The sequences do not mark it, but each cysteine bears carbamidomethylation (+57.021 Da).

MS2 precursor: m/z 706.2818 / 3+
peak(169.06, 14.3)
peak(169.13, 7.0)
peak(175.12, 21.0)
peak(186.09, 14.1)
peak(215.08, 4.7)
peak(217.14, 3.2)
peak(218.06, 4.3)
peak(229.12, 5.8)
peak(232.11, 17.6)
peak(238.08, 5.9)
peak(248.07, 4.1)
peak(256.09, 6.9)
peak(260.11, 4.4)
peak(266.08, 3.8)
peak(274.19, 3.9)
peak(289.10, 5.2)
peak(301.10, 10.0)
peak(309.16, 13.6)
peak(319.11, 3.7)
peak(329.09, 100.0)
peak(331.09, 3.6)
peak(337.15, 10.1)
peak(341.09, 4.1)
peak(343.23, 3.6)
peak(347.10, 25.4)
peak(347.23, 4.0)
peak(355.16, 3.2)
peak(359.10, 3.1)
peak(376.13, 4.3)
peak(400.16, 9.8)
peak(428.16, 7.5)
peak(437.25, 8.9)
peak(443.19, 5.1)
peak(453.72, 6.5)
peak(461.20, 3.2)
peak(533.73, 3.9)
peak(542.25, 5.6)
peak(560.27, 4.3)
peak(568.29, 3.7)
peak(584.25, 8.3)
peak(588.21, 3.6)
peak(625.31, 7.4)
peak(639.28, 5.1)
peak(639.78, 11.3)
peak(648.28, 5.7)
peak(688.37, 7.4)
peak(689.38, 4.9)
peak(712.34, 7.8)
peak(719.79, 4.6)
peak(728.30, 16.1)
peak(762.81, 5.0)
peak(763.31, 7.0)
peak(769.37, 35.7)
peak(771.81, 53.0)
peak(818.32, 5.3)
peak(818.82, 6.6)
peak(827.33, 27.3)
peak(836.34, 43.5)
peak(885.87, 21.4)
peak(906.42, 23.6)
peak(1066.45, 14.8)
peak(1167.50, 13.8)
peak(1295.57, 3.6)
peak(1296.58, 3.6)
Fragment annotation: y1 = 175.12, y2 = 274.19, y3 = 437.25, y4 = 568.29, y5 = 625.31, y6 = 712.34, y7 = 769.37, y8 = 906.42, y8++ = 453.72, y9 = 1066.45, y9++ = 533.73, y10 = 1167.50, y10++ = 584.25, y11 = 1295.57, y11++ = 648.28, y12++ = 728.30, y13++ = 771.81, y14++ = 836.34, y15++ = 885.87, b3 = 347.10, y11-H2O++ = 639.28, y11-NH3++ = 639.78, y12-NH3++ = 719.79, y13-H2O++ = 762.81, y13-NH3++ = 763.31, y14-H2O++ = 827.33, b2-H2O = 169.06, b3-H2O = 329.09, b4-H2O = 428.16, a3 = 319.11, internal-GC = 218.06, internal-VE = 229.12, internal-CV-CO = 232.11, internal-SC = 248.07, internal-CV = 260.11, internal-CQ = 289.10, internal-SCQ = 376.13, y11 iso1 = 1296.58
Matches:
* EGCVESCQTCHGSGMYVR: 99%
Mods: only the fixed ones
Elemental formula: C82H129N27O31S4
Mass error: +0.2 ppm
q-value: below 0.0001
Protein: DnaJ homolog subfamily A member 1 (NEMVEDRAFT_v1g241689, A7RZ26)
Residues: 145-162

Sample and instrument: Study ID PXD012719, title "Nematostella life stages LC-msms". In terms of species, the sample is from Nematostella vectensis. The proteins underwent trypsin digestion. For these measurements the instrument was Q Exactive and fragmentation was done by HCD.